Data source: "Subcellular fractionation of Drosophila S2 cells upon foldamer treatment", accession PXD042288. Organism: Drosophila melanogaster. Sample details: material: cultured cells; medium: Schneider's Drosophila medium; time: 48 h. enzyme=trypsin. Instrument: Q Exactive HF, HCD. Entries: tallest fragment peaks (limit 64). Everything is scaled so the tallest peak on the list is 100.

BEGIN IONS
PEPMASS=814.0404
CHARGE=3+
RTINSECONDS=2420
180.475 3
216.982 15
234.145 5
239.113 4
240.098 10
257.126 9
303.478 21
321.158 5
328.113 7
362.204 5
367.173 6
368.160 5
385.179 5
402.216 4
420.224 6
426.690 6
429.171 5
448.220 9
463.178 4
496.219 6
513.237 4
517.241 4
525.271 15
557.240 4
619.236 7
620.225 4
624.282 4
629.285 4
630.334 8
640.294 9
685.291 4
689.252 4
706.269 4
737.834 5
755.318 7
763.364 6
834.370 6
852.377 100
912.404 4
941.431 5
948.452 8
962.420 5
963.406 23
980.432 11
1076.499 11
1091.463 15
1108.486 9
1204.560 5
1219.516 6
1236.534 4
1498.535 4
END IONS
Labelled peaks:
y2+ +SK: 234.145
y3+ +Q: 362.204
y4+ +Y: 525.271
y5+ +D: 640.294
y6+ +D: 755.318
y7+ +P: 852.377
y7++: 426.690
y8+ +Q: 980.432
y9+ +Q: 1108.486
y10+ +Q: 1236.534
b5+: 448.220
b8+ +SID: 763.364
b10+ +GQ: 948.452
b11+ +Q: 1076.499
b12+ +Q: 1204.560
y7-H2O+: 834.370
y8-H2O+: 962.420
y8-NH3+: 963.406
y9-NH3+: 1091.463
y10-NH3+: 1219.516
y12-H2O++: 737.834
b6-H2O+: 517.241
b7-H2O+: 630.334
a5+: 420.224
internal QQ: 257.126
internal PDD: 328.113
internal DGQQ: 429.171
internal PDDYQ: 619.236
internal PDDYQS: 706.269
Possible identities:
  VGSGFSIDGQQQQQQPDDYQSK | 0.99
Molecular formula: C102H154N30O40; Monoisotopic mass: 2439.0939 Da; Error: +2.3 ppm; Share of listed intensity explained: 72%; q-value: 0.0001; Measured neutral mass: 2439.099 Da; Residues whose order the peaks leave open: V1-F5, S6-D8, G9-Q10, S21-K22